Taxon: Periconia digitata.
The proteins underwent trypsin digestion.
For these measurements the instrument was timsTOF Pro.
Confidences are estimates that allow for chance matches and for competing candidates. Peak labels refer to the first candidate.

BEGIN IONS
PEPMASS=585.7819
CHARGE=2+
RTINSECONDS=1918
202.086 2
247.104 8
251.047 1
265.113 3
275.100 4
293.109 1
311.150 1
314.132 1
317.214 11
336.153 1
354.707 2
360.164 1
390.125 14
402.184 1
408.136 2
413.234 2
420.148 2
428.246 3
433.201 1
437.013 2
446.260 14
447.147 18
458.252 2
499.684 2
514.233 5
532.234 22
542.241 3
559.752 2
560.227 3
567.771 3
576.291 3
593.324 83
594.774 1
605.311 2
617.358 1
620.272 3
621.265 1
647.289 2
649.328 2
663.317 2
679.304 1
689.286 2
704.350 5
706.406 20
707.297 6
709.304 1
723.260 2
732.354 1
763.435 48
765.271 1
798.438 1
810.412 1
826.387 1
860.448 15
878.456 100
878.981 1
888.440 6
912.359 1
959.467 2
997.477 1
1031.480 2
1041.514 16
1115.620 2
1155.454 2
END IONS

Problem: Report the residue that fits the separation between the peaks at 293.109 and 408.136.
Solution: They sit 115.027 apart, and that matches aspartate (D) (residue mass 115.027).

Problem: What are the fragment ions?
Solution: 317.21 y3 +GLK, 446.26 y4 +E, 593.32 y5 +F, 706.41 y6 +I, 763.44 y7 +G, 878.46 y8 +D, 1041.51 y9 +Y, 293.11 b2 +EY, 408.14 b3 +D, 428.25 y4-H2O, 576.29 y5-NH3, 860.45 y8-H2O, 275.10 b2-H2O, 390.13 b3-H2O, 447.15 b4-H2O, 560.23 b5-H2O, 707.30 b6-H2O, 265.11 a2, 433.20 internal-DGIF

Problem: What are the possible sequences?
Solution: EYDGIFEGLK
Probability: 99%

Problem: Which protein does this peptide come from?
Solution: Glutamate pyruvate transaminase (PDIGIT_LOCUS4689, A0A9W4U9Q5), residues 372 to 381.

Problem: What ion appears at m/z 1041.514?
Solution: You are looking at y9 at m/z 1041.514, which corresponds to the last 9 residues (YDGIFEGLK), charge 1+.

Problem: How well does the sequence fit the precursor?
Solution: The calculated value is m/z 585.7875, and the resulting error is -9.6 ppm.